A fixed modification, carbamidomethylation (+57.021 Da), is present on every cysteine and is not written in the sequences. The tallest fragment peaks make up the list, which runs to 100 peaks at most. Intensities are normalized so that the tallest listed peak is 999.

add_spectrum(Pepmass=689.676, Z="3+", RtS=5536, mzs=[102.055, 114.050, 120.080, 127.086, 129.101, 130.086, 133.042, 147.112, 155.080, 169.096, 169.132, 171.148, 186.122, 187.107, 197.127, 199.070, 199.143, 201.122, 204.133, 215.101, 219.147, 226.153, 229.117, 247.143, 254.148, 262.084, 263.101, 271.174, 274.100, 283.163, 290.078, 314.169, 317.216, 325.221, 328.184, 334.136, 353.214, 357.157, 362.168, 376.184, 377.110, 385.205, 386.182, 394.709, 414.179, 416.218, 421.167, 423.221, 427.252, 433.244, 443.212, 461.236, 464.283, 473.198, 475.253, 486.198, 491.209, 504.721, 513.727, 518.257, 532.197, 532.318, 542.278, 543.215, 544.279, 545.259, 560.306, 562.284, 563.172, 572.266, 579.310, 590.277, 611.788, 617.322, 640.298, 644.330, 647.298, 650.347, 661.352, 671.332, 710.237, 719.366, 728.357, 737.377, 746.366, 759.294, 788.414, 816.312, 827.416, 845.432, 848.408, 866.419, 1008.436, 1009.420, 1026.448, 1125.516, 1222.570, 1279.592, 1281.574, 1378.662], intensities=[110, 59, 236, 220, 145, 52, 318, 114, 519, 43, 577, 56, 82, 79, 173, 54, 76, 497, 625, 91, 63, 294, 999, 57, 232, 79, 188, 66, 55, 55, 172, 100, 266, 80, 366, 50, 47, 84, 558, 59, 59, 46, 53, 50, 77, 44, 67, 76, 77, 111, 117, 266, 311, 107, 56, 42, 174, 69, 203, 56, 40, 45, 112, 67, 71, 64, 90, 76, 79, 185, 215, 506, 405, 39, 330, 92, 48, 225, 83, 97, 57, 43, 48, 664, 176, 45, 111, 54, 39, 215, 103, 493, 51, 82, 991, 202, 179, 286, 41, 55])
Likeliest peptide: VEVFDVVGPVCESADFLGK
Confidence: 99%
Runners-up: -
Mods: only the fixed ones
Formula: C93H143N21O30S
Bond coverage: 17 of 18
Precursor neutral mass: 2066.006 Da
Stretches of unproven order: V1-E2
Ions assigned: Imm-E (102.055) | Imm-F (120.080) | int(GP-CO) (127.086) | y1-H2O (129.101) | y1-NH3 (130.086) | Imm-C(cam) (133.042) | y1 (147.112) | int(GP) (155.080) | int(PV-CO) (169.132) | int(VV-CO) (171.148) | y2-H2O (186.122) | y2-NH3 (187.107) | int(PV) (197.127) | int(VV) (199.143) | a2 (201.122) | y2 (204.133) | int(DV) (215.101) | int(VF-CO) (219.147) | b2 (229.117) | int(VF) (247.143) | int(VGP) (254.148) | int(CE-CO) (262.084) | int(FD) (263.101) | int(SAD) (274.100) | int(CE) (290.078) | int(DVV) (314.169) | y3 (317.216) | b3 (328.184) | int(ADF) (334.136) | int(VVGP) (353.214) | int(PVC) (357.157) | int(VFD) (362.168) | int(EVF) (376.184) | int(CES) (377.110) | int(GPVC) (414.179) | int(SADF) (421.167) | int(VFDV) (461.236) | y4 (464.283) | b4 (475.253) | int(PVCE) (486.198) | int(EVFD) (491.209) | y9-H2O^2 (504.721) | y9^2 (513.727) | y5-NH3 (562.284) | b5-H2O (572.266) | y5 (579.310) | b5 (590.277) | y11^2 (611.788) | y12^2 (640.298) | y6 (650.347) | b6-H2O (671.332) | y7-H2O (719.366) | y7 (737.377) | b7 (788.414) | b8-H2O (827.416) | b8 (845.432) | y8-H2O (848.408) | y8 (866.419) | y9-H2O (1008.436) | y9-NH3 (1009.420) | y9 (1026.448) | y10 (1125.516) | y11 (1222.570) | y12 (1279.592) | y13 (1378.662)

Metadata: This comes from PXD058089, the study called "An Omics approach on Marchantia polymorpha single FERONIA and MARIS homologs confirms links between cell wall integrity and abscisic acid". The origin of the sample is Marchantia polymorpha. Sample conditions: run type: fraction series; material: thallus with rhizoids; pooled conditions: Tak-1, Tak-2, Mpfer-1, Mpmri-1; extract: strong cation exchange fractionation; fraction: SCX fraction 5. The proteins were cleaved with trypsin. Run on Q Exactive Plus, fragmented with HCD.